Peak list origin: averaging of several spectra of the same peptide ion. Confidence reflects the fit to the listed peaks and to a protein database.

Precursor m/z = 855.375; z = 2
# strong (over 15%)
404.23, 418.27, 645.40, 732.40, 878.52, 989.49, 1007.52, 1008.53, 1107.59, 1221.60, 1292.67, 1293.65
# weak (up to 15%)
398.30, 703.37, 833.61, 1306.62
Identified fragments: {"y8": 878.52, "y9 +E": 1007.52, "y11 +DV": 1221.60, "y12 +A": 1292.67, "b7": 703.37, "y9-H2O": 989.49, "b4 or y4": 418.27, "y9 iso1": 1008.53, "y12 iso1": 1293.65}
Suggested sequence: SLGC(cam)ADVEFSPEDAGR
Assignment confidence: high
Formula: C70H108N20O28S
Theoretical neutral mass: 1708.7363 Da
Intensity explained: 79%
Backbone bonds with an ion: 4 of 15
Order not shown by the fragments: S1-C4, D6-V7, F9-R16

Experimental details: The sample material stems from Zea mays. Fragmentation type: HCD. Fragments were measured at unit resolution, so match them within 0.5 m/z.